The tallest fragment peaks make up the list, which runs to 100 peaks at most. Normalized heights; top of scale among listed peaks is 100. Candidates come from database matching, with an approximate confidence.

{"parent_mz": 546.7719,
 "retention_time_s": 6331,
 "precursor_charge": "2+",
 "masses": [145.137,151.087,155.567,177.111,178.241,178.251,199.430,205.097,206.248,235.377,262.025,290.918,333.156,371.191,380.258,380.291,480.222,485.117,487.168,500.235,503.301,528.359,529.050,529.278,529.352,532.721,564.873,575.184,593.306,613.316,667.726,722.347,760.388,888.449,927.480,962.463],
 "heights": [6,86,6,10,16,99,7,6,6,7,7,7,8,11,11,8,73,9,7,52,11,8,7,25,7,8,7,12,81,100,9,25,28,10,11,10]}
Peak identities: {"y1": 205.097, "y2": 333.156, "y3": 480.222, "y4": 593.306, "y5": 722.347, "b4": 371.191, "b5": 500.235, "b6": 613.316, "b7": 760.388, "b8": 888.449}
Interpretation: GELAELFQW - 99%
Mods: none | Matched intensity: 49% | Bonds covered: 5 of 8 | Taxon: Homo sapiens | Observed mass: 1091.529 Da

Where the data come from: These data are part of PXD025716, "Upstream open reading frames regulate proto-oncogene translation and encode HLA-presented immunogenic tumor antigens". Organism: Homo sapiens. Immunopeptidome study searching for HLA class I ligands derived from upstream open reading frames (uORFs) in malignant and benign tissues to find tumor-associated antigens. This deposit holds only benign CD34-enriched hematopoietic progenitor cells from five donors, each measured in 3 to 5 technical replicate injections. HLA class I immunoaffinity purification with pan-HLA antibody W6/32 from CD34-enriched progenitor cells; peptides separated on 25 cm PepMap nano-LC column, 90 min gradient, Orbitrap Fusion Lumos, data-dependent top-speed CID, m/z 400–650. The sample: material: CD34-enriched hematopoietic progenitor cells from mobilized blood; clinical group: benign (no hematological malignancy); extract: HLA class I peptides (W6/32 immunoaffinity); method: nano-LC-MS/MS, Orbitrap Fusion Lumos, CID, positive. Enzyme field: none; sample not digested. Note that fragmentation was by CID.